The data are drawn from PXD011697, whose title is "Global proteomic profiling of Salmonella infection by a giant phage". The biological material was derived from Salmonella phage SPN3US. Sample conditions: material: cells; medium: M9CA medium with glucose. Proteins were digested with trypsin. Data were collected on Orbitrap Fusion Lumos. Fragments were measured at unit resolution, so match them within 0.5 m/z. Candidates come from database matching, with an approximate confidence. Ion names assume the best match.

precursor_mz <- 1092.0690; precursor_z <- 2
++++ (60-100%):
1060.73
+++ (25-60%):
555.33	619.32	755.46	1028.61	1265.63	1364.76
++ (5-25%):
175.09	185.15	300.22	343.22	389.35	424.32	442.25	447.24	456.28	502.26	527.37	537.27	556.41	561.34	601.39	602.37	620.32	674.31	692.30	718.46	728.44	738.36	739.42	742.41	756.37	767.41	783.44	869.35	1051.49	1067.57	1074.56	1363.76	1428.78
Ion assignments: 175.09 is y1, 300.22 is b3, 447.24 is b4, 601.39 is y5-H2O or b6-H2O, 602.37 is y5-NH3, 619.32 is y5 or b6, 718.46 is y6, 728.44 is a7, 738.36 is b7-H2O, 756.37 is b7, 869.35 is y16++
Sequences that fit:
* DALM(ox)ATHPGLTVELVPM(ox)VTR	0.90
Modifications: oxidation on M4 and oxidation on M17
Elemental formula: C94H159N25O30S2
Precursor error: +5.0 ppm
Precursor neutral mass: 2182.123 Da